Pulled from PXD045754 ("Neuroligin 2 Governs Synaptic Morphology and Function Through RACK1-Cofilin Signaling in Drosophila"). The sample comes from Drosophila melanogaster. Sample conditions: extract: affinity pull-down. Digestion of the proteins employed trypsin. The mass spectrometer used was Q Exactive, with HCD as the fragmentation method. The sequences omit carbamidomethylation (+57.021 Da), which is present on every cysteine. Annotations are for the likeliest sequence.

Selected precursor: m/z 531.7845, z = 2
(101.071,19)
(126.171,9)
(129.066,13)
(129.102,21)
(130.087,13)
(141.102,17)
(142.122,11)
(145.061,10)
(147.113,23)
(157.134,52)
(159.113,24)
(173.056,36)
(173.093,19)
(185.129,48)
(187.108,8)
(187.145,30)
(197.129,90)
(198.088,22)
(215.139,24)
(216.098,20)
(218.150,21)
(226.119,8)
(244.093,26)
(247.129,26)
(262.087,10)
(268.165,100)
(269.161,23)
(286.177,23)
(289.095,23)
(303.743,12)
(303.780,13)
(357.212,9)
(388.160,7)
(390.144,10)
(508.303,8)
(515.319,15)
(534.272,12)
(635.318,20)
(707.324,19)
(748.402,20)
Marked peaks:
101.071	a2
129.066	b2
129.102	y1-18
130.087	y1-17
147.113	y1
198.088	b3-18
216.098	b3
357.212	y3-17
534.272	y4
635.318	y5
748.402	y6
Likeliest peptide: AGSVLTCQVK
Estimated probability: 99%
Chemical formula: C44H79N13O15S; Error: +0.5 ppm; Cleavages seen: 6 of 9; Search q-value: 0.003; Precursor neutral mass: 1061.554 Da